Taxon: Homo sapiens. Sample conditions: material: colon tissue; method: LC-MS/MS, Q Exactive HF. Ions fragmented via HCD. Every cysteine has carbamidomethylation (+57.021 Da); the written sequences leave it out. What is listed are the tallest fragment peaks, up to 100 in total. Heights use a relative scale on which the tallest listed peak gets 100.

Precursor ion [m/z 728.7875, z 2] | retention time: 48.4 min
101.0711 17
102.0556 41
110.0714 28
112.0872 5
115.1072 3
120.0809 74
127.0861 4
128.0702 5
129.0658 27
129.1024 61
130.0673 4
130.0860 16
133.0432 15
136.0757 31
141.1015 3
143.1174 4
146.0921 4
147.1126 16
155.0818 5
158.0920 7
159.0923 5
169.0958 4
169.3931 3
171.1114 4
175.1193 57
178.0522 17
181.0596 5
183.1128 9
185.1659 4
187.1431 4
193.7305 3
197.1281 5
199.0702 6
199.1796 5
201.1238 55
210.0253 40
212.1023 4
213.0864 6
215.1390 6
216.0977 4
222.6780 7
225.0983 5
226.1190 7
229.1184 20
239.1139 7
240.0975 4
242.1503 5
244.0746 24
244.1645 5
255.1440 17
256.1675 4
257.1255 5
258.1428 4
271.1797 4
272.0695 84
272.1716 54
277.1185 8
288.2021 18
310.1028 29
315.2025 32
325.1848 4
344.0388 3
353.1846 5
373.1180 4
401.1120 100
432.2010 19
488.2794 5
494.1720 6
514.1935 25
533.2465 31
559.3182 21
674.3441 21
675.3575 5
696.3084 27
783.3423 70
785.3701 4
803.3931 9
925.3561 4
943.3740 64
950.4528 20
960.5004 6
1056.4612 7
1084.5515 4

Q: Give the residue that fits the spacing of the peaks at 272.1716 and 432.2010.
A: Between the peaks lies a gap of 160.0294, matching cysteine (C) with carbamidomethylation, for which the residue mass is 160.0306.

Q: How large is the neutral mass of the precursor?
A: A neutral mass of 1455.560 Da follows from (m/z − 1.00728) × 2.

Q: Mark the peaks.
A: 101.0711 is imm. Q, 102.0556 is imm. E, 112.0872 is imm. R-NH3, 133.0432 is imm. C(cam), 136.0757 is imm. Y, 158.0920 is y1-NH3, 175.1193 is y1, 244.0746 is a2, 255.1440 is y2-NH3, 272.0695 is b2, 272.1716 is y2, 373.1180 is a3, 401.1120 is b3, 432.2010 is y3, 514.1935 is b4, 533.2465 is y4, 696.3084 is y5, 783.3423 is y6, 925.3561 is y7-H2O, 943.3740 is y7, 1056.4612 is y8

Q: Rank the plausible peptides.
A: [Gln->pyro-Glu]-QCELCSYTCPR [0.99]

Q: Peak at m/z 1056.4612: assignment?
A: Peak m/z 1056.4612 -> y8: the last 8 residues (LCSYTCPR), charge 1+.